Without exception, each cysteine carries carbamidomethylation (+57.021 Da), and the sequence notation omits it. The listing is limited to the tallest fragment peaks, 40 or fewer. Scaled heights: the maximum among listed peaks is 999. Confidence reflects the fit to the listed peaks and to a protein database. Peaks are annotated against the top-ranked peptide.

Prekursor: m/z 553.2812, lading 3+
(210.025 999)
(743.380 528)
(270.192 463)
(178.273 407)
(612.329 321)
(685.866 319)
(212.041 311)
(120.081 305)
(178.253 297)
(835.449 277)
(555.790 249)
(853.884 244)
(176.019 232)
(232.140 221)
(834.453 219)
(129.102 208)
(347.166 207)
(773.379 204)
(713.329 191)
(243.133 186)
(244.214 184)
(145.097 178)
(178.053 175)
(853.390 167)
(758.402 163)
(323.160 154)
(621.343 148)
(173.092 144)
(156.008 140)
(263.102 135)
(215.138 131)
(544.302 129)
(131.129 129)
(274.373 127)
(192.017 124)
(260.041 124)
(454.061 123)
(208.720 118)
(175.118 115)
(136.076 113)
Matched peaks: {"120.081": "imm. F", "145.097": "a2", "173.092": "b2", "175.118": "y1", "232.140": "y2", "347.166": "y3", "555.790": "y10^2+", "612.329": "y5", "685.866": "y12^2+", "743.380": "y13^2+"}
Matches:
1) ATDFIDQALAHKN(deam)GR | confident
Theoretical neutral mass: 1656.8220 Da; Explained intensity: 28%; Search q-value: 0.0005; Taxon: Mus musculus; Residues whose order the peaks leave open: A1-T2, F4-I5, D6-A10, H11-K12

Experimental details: The sample was obtained from Mus musculus. Sample details: material: brain; time: adult; extract: 80S ribosome (monosome) proteins. Digested with trypsin. MS2 spectra: HCD, acquired on Orbitrap Fusion Lumos.